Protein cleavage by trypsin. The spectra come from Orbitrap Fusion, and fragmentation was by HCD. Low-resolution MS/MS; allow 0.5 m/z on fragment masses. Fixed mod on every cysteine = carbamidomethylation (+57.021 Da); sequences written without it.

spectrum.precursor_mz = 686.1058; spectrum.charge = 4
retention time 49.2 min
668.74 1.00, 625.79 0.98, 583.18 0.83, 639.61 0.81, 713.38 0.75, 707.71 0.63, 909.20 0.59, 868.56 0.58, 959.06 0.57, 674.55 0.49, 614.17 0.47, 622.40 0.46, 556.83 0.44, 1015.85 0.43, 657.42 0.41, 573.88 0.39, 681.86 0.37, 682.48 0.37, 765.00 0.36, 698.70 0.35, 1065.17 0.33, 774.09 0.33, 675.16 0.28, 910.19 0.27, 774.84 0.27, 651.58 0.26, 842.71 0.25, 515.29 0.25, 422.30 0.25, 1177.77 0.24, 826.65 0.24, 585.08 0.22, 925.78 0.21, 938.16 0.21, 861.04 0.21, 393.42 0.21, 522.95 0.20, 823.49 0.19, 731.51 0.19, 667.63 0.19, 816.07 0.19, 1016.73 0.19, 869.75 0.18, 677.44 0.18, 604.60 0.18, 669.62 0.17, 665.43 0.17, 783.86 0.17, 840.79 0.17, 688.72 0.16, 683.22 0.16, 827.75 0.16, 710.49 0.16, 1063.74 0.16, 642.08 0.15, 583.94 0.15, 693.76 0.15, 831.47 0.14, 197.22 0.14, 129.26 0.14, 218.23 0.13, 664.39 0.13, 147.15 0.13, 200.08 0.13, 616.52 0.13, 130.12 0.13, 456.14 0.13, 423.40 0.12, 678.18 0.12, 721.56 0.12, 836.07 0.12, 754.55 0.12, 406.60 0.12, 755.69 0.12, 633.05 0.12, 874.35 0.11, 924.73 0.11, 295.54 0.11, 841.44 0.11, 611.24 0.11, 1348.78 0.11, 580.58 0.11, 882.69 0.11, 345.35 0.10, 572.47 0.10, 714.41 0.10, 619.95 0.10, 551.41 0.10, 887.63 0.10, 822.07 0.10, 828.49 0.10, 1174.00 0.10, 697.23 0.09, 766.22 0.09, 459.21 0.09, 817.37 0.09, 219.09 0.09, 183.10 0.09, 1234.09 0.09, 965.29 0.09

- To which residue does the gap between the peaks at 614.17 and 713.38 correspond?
  The spacing of 99.21 matches valine (V), whose residue mass is 99.07.

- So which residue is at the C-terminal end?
  Residue: lysine (K).

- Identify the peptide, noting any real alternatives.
  1. RGDADVVLVHDRPAEDKFVAEGFAK - 0.99

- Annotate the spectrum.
  147.15 y1, 197.22 b2-NH3, 218.23 y2, 422.30 y4, 515.29 b5, 551.41 y5, 614.17 b6, 622.40 y6, 625.79 b17^3+, 639.61 y17^3+, 667.63 b12^2+, 674.55 b18^3+, 681.86 precursor-H2O^4+, 707.71 b19^3+, 713.38 b7, 714.41 b7 13C, 721.56 y7, 774.09 b21^3+ or y14-H2O^2+, 816.07 b15^2+, 826.65 b8, 827.75 b8 13C, 840.79 y15^2+, 868.56 y8, 869.75 y8 13C, 909.20 y16^2+, 1177.77 b11

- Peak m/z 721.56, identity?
  For m/z 721.56, the assignment is y7: the last 7 residues (VAEGFAK), charge 1+.

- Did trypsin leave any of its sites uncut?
  Yes, 2; the enzyme did not cut after R1 and K17.

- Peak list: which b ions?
  b5, b6, b7, b8, b11, b12, b15, b17, b18 and b19.